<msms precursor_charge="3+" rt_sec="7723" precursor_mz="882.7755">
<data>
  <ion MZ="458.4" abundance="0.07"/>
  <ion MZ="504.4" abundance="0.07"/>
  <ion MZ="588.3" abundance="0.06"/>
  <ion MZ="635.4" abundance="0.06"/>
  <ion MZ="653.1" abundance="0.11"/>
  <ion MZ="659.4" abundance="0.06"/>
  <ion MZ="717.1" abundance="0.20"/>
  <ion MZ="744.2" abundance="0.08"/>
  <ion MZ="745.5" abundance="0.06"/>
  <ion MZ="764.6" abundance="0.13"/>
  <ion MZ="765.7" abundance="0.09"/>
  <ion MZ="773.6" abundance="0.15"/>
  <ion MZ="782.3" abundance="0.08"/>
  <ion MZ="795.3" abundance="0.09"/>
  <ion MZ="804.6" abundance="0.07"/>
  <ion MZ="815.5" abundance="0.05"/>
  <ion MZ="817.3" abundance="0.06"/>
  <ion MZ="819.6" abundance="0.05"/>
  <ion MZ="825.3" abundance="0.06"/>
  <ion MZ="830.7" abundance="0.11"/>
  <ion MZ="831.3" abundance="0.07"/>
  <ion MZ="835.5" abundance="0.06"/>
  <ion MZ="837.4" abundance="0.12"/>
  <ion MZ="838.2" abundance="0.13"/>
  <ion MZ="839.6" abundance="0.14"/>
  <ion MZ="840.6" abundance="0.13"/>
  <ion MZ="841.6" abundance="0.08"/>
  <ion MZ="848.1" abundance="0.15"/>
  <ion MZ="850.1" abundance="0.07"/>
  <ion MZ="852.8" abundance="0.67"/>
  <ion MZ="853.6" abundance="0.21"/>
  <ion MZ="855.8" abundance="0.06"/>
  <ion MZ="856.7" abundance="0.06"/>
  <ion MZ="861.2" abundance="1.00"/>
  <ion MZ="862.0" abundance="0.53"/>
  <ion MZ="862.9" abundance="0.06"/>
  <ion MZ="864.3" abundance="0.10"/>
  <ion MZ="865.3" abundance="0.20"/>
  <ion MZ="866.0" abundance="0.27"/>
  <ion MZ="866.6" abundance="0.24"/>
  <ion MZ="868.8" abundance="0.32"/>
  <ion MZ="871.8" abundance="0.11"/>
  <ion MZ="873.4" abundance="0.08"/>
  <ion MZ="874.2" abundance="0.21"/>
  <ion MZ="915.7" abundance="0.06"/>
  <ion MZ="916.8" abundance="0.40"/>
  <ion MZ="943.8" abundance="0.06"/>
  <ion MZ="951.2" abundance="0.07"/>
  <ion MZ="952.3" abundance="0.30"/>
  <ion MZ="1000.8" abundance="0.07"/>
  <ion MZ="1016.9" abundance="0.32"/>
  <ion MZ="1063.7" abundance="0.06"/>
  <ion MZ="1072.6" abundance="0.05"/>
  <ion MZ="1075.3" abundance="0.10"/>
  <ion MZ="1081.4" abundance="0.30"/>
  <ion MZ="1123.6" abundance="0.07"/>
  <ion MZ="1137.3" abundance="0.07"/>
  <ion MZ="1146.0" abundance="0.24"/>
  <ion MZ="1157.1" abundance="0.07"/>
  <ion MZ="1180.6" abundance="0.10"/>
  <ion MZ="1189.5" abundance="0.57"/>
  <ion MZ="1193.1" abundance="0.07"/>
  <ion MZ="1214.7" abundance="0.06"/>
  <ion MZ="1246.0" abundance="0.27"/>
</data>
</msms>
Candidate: (carb)-LLSEEEAASQIQQFNPGRTPYPK (moderate)
Observed mass: 2645.305 Da
Interpreted peaks: [(504.4, "y(4)"), (915.7, "y(8)"), (653.1, "y(11)++"), (717.1, "y(12)++"), (773.6, "y(13)++"), (837.4, "y(14)++"), (916.8, "y(16)++"), (952.3, "y(17)++"), (1016.9, "y(18)++"), (1081.4, "y(19)++"), (1146.0, "y(20)++"), (1189.5, "y(21)++"), (1246.0, "y(22)++"), (744.2, "b(6)"), (815.5, "b(7)"), (1214.7, "b(11)"), (866.6, "b(15)++"), (588.3, "y(5)-NH3")]

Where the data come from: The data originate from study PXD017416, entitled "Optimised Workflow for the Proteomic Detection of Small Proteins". The sample was taken from Bacillus subtilis subsp. subtilis str. 168. The sample: strain: 168 trp+; material: cells; extract: Lys-C digest; method: LTQ Orbitrap Elite, CID. Fragmentation mode: CID. Fragment masses are of low resolution, good to about 0.5 m/z.